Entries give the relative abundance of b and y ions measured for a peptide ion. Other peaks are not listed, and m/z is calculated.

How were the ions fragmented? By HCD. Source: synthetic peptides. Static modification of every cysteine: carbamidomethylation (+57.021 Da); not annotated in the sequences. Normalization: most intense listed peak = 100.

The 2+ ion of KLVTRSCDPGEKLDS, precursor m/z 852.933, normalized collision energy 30
#1 m/z 242.186 | I 1 | ann b2
#2 m/z 341.255 | I 1 | ann b3
#3 m/z 462.256 | I 10 | ann y4
#4 m/z 591.298 | I 1 | ann y5
#5 m/z 598.404 | I 2 | ann b5
#6 m/z 622.309 | I 10 | ann b11^2
#7 m/z 648.320 | I 1 | ann y6
#8 m/z 686.356 | I 34 | ann b12^2
#9 m/z 732.343 | I 4 | ann y13^2
#10 m/z 742.898 | I 41 | ann b13^2
#11 m/z 745.373 | I 65 | ann y7
#12 m/z 788.885 | I 3 | ann y14^2
#13 m/z 800.412 | I 64 | ann b14^2
#14 m/z 845.466 | I 2 | ann b7
#15 m/z 960.493 | I 100 | ann b8
#16 m/z 1057.546 | I 1 | ann b9
#17 m/z 1114.567 | I 2 | ann b10
#18 m/z 1243.610 | I 9 | ann b11
#19 m/z 1364.611 | I 1 | ann y12

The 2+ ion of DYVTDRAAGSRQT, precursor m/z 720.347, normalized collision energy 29
#1 m/z 120.066 | I 1 | ann y1
#2 m/z 248.124 | I 2 | ann y2
#3 m/z 279.098 | I 17 | ann b2
#4 m/z 378.166 | I 5 | ann b3
#5 m/z 404.225 | I 1 | ann y3
#6 m/z 423.731 | I 57 | ann y8^2
#7 m/z 479.214 | I 2 | ann b4
#8 m/z 481.244 | I 2 | ann y9^2
#9 m/z 491.257 | I 1 | ann y4
#10 m/z 531.768 | I 2 | ann y10^2
#11 m/z 548.279 | I 4 | ann y5
#12 m/z 581.302 | I 2 | ann y11^2
#13 m/z 596.789 | I 19 | ann b11^2
#14 m/z 619.316 | I 4 | ann y6
#15 m/z 660.818 | I 11 | ann b12^2
#16 m/z 662.834 | I 100 | ann y12^2
#17 m/z 690.353 | I 10 | ann y7
#18 m/z 750.342 | I 3 | ann b6
#19 m/z 821.379 | I 1 | ann b7
#20 m/z 892.416 | I 2 | ann b8
#21 m/z 949.437 | I 1 | ann b9
#22 m/z 1036.469 | I 1 | ann b10
#23 m/z 1062.529 | I 1 | ann y10

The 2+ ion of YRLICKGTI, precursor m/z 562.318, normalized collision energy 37
#1 m/z 132.102 | I 68 | ann y1
#2 m/z 320.172 | I 54 | ann b2
#3 m/z 433.256 | I 53 | ann b3
#4 m/z 446.247 | I 77 | ann b7^2
#5 m/z 496.771 | I 34 | ann b8^2
#6 m/z 546.340 | I 100 | ann b4
#7 m/z 706.370 | I 65 | ann b5
#8 m/z 834.465 | I 87 | ann b6
#9 m/z 891.487 | I 31 | ann b7

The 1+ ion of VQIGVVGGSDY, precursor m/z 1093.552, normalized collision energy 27
#1 m/z 182.081 | I 3 | ann y1
#2 m/z 228.134 | I 48 | ann b2
#3 m/z 297.108 | I 7 | ann y2
#4 m/z 341.218 | I 11 | ann b3
#5 m/z 384.140 | I 5 | ann y3
#6 m/z 398.240 | I 53 | ann b4
#7 m/z 441.162 | I 5 | ann y4
#8 m/z 497.308 | I 100 | ann b5
#9 m/z 498.183 | I 28 | ann y5
#10 m/z 596.377 | I 41 | ann b6
#11 m/z 597.251 | I 79 | ann y6
#12 m/z 653.398 | I 12 | ann b7
#13 m/z 696.320 | I 10 | ann y7
#14 m/z 710.420 | I 9 | ann b8
#15 m/z 753.341 | I 20 | ann y8
#16 m/z 797.452 | I 6 | ann b9
#17 m/z 866.425 | I 35 | ann y9
#18 m/z 912.479 | I 9 | ann b10
#19 m/z 994.484 | I 2 | ann y10

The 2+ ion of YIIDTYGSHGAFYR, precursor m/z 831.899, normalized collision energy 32
#1 m/z 175.119 | I 16 | ann y1
#2 m/z 277.155 | I 100 | ann b2
#3 m/z 338.182 | I 9 | ann y2
#4 m/z 390.239 | I 5 | ann b3
#5 m/z 419.204 | I 3 | ann y7^2
#6 m/z 447.714 | I 8 | ann y8^2
#7 m/z 485.251 | I 11 | ann y3
#8 m/z 505.266 | I 8 | ann b4
#9 m/z 529.246 | I 15 | ann y9^2
#10 m/z 556.288 | I 8 | ann y4
#11 m/z 579.770 | I 27 | ann y10^2
#12 m/z 606.313 | I 6 | ann b5
#13 m/z 613.309 | I 40 | ann y5
#14 m/z 637.283 | I 28 | ann y11^2
#15 m/z 693.826 | I 43 | ann y12^2
#16 m/z 750.367 | I 37 | ann y13^2
#17 m/z 750.368 | I 37 | ann y6
#18 m/z 769.377 | I 1 | ann b6
#19 m/z 837.400 | I 22 | ann y7
#20 m/z 894.422 | I 81 | ann y8
#21 m/z 913.430 | I 1 | ann b8
#22 m/z 1050.489 | I 2 | ann b9
#23 m/z 1057.485 | I 47 | ann y9
#24 m/z 1107.510 | I 1 | ann b10
#25 m/z 1158.533 | I 40 | ann y10
#26 m/z 1178.548 | I 1 | ann b11
#27 m/z 1273.560 | I 60 | ann y11
#28 m/z 1325.616 | I 1 | ann b12
#29 m/z 1386.644 | I 46 | ann y12
#30 m/z 1499.728 | I 2 | ann y13

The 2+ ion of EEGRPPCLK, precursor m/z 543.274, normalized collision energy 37
#1 m/z 147.113 | I 94 | ann y1
#2 m/z 236.611 | I 1 | ann b4^2
#3 m/z 259.092 | I 13 | ann b2
#4 m/z 260.197 | I 41 | ann y2
#5 m/z 285.138 | I 3 | ann b5^2
#6 m/z 307.670 | I 6 | ann y5^2
#7 m/z 316.114 | I 1 | ann b3
#8 m/z 385.721 | I 2 | ann y6^2
#9 m/z 413.679 | I 8 | ann b7^2
#10 m/z 414.231 | I 42 | ann y7^2
#11 m/z 420.228 | I 16 | ann y3
#12 m/z 472.215 | I 63 | ann b4
#13 m/z 478.753 | I 20 | ann y8^2
#14 m/z 517.280 | I 28 | ann y4
#15 m/z 569.268 | I 10 | ann b5
#16 m/z 614.333 | I 100 | ann y5
#17 m/z 666.321 | I 6 | ann b6
#18 m/z 770.434 | I 4 | ann y6
#19 m/z 826.351 | I 56 | ann b7
#20 m/z 939.435 | I 23 | ann b8
#21 m/z 956.498 | I 23 | ann y8

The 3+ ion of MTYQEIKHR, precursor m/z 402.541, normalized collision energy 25
#1 m/z 156.593 | I 1 | ann y2^2
#2 m/z 175.119 | I 7 | ann y1
#3 m/z 220.640 | I 1 | ann y3^2
#4 m/z 233.095 | I 6 | ann b2
#5 m/z 277.182 | I 3 | ann y4^2
#6 m/z 312.178 | I 9 | ann y2
#7 m/z 341.703 | I 1 | ann y5^2
#8 m/z 396.159 | I 1 | ann b3
#9 m/z 405.733 | I 11 | ann y6^2
#10 m/z 440.273 | I 8 | ann y3
#11 m/z 487.264 | I 59 | ann y7^2
#12 m/z 524.217 | I 1 | ann b4
#13 m/z 537.788 | I 100 | ann y8^2
#14 m/z 553.357 | I 6 | ann y4
#15 m/z 653.260 | I 1 | ann b5
#16 m/z 682.399 | I 11 | ann y5
#17 m/z 810.458 | I 7 | ann y6
#18 m/z 894.439 | I 1 | ann b7
#19 m/z 973.521 | I 1 | ann y7

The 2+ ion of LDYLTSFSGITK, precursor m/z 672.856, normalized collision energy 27
#1 m/z 147.113 | I 26 | ann y1
#2 m/z 229.118 | I 36 | ann b2
#3 m/z 248.160 | I 8 | ann y2
#4 m/z 392.182 | I 52 | ann b3
#5 m/z 505.266 | I 7 | ann b4
#6 m/z 606.313 | I 9 | ann b5
#7 m/z 652.366 | I 23 | ann y6
#8 m/z 739.398 | I 49 | ann y7
#9 m/z 840.446 | I 100 | ann y8
#10 m/z 953.530 | I 36 | ann y9
#11 m/z 1116.594 | I 24 | ann y10
#12 m/z 1231.620 | I 11 | ann y11

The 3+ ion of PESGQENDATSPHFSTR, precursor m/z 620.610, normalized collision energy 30
#1 m/z 175.119 | I 12 | ann y1
#2 m/z 227.103 | I 85 | ann b2
#3 m/z 276.167 | I 6 | ann y2
#4 m/z 314.135 | I 26 | ann b3
#5 m/z 324.167 | I 34 | ann y5^2
#6 m/z 363.199 | I 32 | ann y3
#7 m/z 371.156 | I 6 | ann b4
#8 m/z 372.693 | I 61 | ann y6^2
#9 m/z 416.209 | I 21 | ann y7^2
#10 m/z 466.733 | I 12 | ann y8^2
#11 m/z 499.215 | I 14 | ann b5
#12 m/z 502.251 | I 25 | ann y9^2
#13 m/z 510.267 | I 45 | ann y4
#14 m/z 559.765 | I 9 | ann y10^2
#15 m/z 616.786 | I 14 | ann y11^2
#16 m/z 628.257 | I 12 | ann b6
#17 m/z 647.326 | I 24 | ann y5
#18 m/z 675.781 | I 6 | ann b13^2
#19 m/z 681.308 | I 23 | ann y12^2
#20 m/z 742.300 | I 5 | ann b7
#21 m/z 744.379 | I 100 | ann y6
#22 m/z 749.316 | I 3 | ann b14^2
#23 m/z 773.848 | I 21 | ann y14^2
#24 m/z 817.364 | I 73 | ann y15^2
#25 m/z 831.411 | I 50 | ann y7
#26 m/z 857.327 | I 23 | ann b8
#27 m/z 881.885 | I 25 | ann y16^2
#28 m/z 928.364 | I 7 | ann b9
#29 m/z 932.458 | I 38 | ann y8
#30 m/z 1003.496 | I 17 | ann y9
#31 m/z 1029.412 | I 4 | ann b10
#32 m/z 1118.522 | I 10 | ann y10
#33 m/z 1232.565 | I 11 | ann y11
#34 m/z 1361.608 | I 7 | ann y12

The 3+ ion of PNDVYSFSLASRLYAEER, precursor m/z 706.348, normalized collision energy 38
#1 m/z 175.119 | I 62 | ann y1
#2 m/z 212.103 | I 38 | ann b2
#3 m/z 304.162 | I 66 | ann y2
#4 m/z 327.130 | I 100 | ann b3
#5 m/z 426.198 | I 9 | ann b4
#6 m/z 433.204 | I 4 | ann y3
#7 m/z 468.749 | I 1 | ann y7^2
#8 m/z 504.241 | I 9 | ann y4
#9 m/z 512.265 | I 3 | ann y8^2
#10 m/z 547.783 | I 4 | ann y9^2
#11 m/z 589.262 | I 1 | ann b5
#12 m/z 604.325 | I 5 | ann y10^2
#13 m/z 647.841 | I 12 | ann y11^2
#14 m/z 667.305 | I 13 | ann y5
#15 m/z 721.375 | I 14 | ann y12^2
#16 m/z 764.891 | I 42 | ann y13^2
#17 m/z 780.389 | I 13 | ann y6
#18 m/z 846.423 | I 67 | ann y14^2
#19 m/z 895.957 | I 32 | ann y15^2
#20 m/z 953.471 | I 20 | ann y16^2
#21 m/z 1010.492 | I 25 | ann y17^2
#22 m/z 1023.522 | I 2 | ann y8
#23 m/z 1094.559 | I 2 | ann y9

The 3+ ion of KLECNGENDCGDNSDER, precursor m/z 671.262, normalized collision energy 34
#1 m/z 175.119 | I 19 | ann y1
#2 m/z 242.186 | I 8 | ann b2
#3 m/z 304.162 | I 73 | ann y2
#4 m/z 323.155 | I 1 | ann b5^2
#5 m/z 351.666 | I 3 | ann b6^2
#6 m/z 371.229 | I 21 | ann b3
#7 m/z 419.188 | I 12 | ann y3
#8 m/z 473.208 | I 1 | ann b8^2
#9 m/z 476.675 | I 7 | ann y8^2
#10 m/z 506.221 | I 23 | ann y4
#11 m/z 530.722 | I 6 | ann b9^2
#12 m/z 531.260 | I 9 | ann b4
#13 m/z 620.263 | I 49 | ann y5
#14 m/z 645.302 | I 7 | ann b5
#15 m/z 702.324 | I 10 | ann b6
#16 m/z 735.290 | I 27 | ann y6
#17 m/z 792.312 | I 100 | ann y7
#18 m/z 831.367 | I 23 | ann b7
#19 m/z 945.409 | I 10 | ann b8
#20 m/z 952.343 | I 29 | ann y8
#21 m/z 1060.436 | I 20 | ann b9
#22 m/z 1067.369 | I 13 | ann y9
#23 m/z 1181.412 | I 8 | ann y10
#24 m/z 1220.467 | I 1 | ann b10